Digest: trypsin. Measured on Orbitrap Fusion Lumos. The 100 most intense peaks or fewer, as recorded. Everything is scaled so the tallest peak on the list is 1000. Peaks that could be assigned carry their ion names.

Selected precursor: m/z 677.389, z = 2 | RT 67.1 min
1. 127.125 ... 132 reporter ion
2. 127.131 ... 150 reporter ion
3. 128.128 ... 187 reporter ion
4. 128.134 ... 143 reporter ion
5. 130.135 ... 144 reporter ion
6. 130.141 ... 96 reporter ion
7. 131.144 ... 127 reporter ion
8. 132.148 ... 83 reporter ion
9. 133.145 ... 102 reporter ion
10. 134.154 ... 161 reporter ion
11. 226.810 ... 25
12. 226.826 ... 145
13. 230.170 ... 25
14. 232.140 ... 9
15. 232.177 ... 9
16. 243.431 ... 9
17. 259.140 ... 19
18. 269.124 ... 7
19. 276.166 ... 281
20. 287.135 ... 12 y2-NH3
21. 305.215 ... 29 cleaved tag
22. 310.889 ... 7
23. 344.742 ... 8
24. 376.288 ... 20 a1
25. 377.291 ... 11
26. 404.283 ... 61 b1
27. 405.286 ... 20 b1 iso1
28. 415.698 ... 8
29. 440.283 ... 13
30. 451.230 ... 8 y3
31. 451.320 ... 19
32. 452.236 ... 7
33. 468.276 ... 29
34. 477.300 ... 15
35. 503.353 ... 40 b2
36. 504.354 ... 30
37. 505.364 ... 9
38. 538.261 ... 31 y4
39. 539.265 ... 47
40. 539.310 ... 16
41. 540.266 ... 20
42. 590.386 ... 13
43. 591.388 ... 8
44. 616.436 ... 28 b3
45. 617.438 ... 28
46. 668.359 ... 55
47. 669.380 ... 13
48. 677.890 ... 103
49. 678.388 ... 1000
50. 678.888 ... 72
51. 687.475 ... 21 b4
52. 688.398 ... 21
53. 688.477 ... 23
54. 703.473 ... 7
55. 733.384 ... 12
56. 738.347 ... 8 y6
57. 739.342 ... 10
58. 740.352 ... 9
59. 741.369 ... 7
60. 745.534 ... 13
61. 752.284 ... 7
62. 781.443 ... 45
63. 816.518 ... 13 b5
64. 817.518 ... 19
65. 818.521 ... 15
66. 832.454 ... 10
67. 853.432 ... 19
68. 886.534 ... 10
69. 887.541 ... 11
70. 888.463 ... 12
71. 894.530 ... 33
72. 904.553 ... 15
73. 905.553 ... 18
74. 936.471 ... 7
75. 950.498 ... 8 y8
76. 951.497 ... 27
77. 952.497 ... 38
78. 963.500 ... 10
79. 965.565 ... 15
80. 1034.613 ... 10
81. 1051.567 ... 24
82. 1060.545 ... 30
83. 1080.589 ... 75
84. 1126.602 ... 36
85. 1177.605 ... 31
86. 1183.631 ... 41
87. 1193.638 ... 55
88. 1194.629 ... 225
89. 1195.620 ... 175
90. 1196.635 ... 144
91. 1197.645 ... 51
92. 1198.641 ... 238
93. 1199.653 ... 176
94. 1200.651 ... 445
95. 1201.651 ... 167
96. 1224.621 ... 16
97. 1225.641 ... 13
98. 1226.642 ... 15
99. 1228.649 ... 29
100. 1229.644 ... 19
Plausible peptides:
- (+304.21)-VVIAESFER (good, 90%)
Modifications: a TMTpro tag on the N-terminus
Molecular formula: C55[13C]7H101N13[15N]2O18
Intensity explained: 27%
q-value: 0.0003
Precursor neutral mass: 1352.763 Da
Residues the ladder does not order: F7-R9